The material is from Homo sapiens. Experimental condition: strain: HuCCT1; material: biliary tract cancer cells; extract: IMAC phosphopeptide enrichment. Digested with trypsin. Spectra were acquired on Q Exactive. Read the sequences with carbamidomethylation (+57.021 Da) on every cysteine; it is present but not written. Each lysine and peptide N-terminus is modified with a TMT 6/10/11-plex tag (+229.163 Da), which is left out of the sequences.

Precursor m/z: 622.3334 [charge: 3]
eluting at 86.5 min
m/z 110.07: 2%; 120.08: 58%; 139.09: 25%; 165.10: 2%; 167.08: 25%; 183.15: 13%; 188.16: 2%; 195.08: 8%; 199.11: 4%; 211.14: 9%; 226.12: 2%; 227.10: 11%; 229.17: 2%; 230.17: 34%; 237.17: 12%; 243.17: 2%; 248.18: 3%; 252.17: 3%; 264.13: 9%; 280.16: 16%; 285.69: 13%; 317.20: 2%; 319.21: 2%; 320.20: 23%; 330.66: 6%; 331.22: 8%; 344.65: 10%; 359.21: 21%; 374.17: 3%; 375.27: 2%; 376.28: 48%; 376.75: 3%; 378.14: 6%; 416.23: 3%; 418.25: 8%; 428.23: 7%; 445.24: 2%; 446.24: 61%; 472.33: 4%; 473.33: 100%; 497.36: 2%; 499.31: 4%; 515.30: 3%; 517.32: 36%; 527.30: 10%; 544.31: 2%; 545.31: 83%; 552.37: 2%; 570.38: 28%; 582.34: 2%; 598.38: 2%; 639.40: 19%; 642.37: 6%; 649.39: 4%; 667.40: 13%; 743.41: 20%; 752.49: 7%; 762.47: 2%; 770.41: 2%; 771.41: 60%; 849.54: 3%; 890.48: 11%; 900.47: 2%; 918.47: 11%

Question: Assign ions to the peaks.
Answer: {"y1 +K": 376.28, "y2 +P": 473.33, "y2^2": 237.17, "y3 +P": 570.38, "y3^2": 285.69, "b1 +E": 359.21, "b2 +S": 446.24, "b3 +V": 545.31, "b4 +P": 642.37, "b5 +E": 771.41, "b6 +F": 918.47, "y3-H2O": 552.37, "y4-H3PO4": 639.40, "y4-H3PO4^2": 320.20, "y5-H3PO4": 752.49, "y5-H3PO4^2": 376.75, "y6-H3PO4": 849.54, "b2-H2O": 428.23, "b3-H2O": 527.30, "b6-H2O": 900.47, "a1": 331.22, "a2": 418.25, "a3": 517.32, "a5": 743.41, "a6": 890.48, "internal PL-CO": 183.15, "internal PE-CO": 199.11, "internal PL": 211.14, "internal PE": 227.10, "internal PEF": 374.17, "internal PLS[+79.9663]": 378.14, "immonium F": 120.08, "tag ion": 230.17}

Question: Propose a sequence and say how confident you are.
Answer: ESVPEFPLS[+79.9663]PPK (confidence 0.99)